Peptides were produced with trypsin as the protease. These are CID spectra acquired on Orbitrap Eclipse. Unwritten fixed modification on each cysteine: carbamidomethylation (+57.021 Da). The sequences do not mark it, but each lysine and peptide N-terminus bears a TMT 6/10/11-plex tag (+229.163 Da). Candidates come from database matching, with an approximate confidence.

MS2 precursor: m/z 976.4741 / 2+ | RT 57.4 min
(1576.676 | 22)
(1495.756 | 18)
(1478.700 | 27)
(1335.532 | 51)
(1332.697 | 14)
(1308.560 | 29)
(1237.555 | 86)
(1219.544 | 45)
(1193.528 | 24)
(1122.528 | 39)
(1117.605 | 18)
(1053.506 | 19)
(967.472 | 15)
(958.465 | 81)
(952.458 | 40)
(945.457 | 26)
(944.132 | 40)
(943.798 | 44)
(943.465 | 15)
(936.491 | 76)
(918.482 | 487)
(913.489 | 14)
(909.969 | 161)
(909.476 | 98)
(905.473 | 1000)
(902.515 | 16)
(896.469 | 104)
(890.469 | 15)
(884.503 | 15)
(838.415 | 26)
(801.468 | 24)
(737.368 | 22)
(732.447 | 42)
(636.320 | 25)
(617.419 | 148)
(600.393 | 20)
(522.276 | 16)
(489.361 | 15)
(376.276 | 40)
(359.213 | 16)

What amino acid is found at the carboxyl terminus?
Lysine, K.

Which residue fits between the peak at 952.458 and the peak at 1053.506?
They sit 101.048 apart, and that matches threonine (T) (residue mass 101.048).

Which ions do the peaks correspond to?
b1 359.213, y1 376.276, y2 489.361, b2 522.276, y3-NH3 600.393, y3 617.419, b3 636.320, y4 732.447, b4 737.368, y5-H3PO4 801.468, b5 838.415, y6-H3PO4 902.515, b6 952.458, p-H2O 2+ 967.472, b7 1053.506, y8-H3PO4 1117.605, b8-H3PO4 1122.528, b9-H3PO4 1237.555, y10-H3PO4 1332.697, b9 1335.532, b11-H3PO4 1478.700, y11-H3PO4 1495.756, b11 1576.676

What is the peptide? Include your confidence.
EYNTTNTS[Phospho]DQLK, probability 98%